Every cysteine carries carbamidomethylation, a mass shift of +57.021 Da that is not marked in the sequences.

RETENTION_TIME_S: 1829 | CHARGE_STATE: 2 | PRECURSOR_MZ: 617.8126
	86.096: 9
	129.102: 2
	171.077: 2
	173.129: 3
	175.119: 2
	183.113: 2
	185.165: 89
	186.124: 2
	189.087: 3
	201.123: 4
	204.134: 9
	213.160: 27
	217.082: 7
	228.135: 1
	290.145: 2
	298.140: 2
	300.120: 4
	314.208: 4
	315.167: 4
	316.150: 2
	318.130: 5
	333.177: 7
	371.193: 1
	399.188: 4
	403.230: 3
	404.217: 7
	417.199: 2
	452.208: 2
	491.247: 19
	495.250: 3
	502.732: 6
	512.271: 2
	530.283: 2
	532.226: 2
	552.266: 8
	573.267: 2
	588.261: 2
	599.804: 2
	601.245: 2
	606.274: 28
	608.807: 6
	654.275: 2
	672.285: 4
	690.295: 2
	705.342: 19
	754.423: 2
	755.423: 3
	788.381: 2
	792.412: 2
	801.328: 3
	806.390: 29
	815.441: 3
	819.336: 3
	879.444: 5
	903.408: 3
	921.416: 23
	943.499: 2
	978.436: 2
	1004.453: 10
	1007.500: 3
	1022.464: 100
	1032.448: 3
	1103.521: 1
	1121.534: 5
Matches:
* LVTDTVDSAEGK (prob. 0.99)
Mods: none
Monoisotopic mass: 1233.6089 Da
Intensity explained: 88%
Backbone bonds with an ion: 10 of 11
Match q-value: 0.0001
Organism: Pisum sativum
Precursor neutral mass: 1233.611 Da
Peak labels:
y(10): 1022.464
a(2): 185.165
y(8): 806.390
y(6): 606.274
b(2): 213.160
y(9): 921.416
y(7): 705.342
y(5): 491.247
y(10)-H2O: 1004.453
immonium L/I: 86.096
y(2): 204.134
y(11)-H2O++: 552.266
y(3): 333.177
y(4): 404.217
int(TD): 217.082
p-H2O++: 608.807
y(10)-H2O++: 502.732
int(TDT): 318.130
y(11): 1121.534
y(3)-H2O: 315.167
b(3): 314.208
int(TDT-H2O): 300.120
int(VT): 201.123
int(TD-CO): 189.087
int(VT-CO): 173.129
y(9)-H2O: 903.408
y(1)-H2O: 129.102
y(8)-H2O: 788.381
y(3)-NH3: 316.150
y(6)-H2O: 588.261
int(VT-H2O): 183.113
b(5): 530.283
y(9)-H2O++: 452.208
int(VTDT): 417.199
y(2)-H2O: 186.124
b(5)-H2O: 512.271
y(11)-H2O: 1103.521

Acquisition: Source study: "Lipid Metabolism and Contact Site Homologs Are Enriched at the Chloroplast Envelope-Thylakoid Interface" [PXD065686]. Sample species: Lathyrus oleraceus. Experimental condition: material: chloroplast membrane fraction; extract: sucrose gradient membrane fraction, in-gel tryptic digest. The digestion used trypsin. MS used: Orbitrap Eclipse.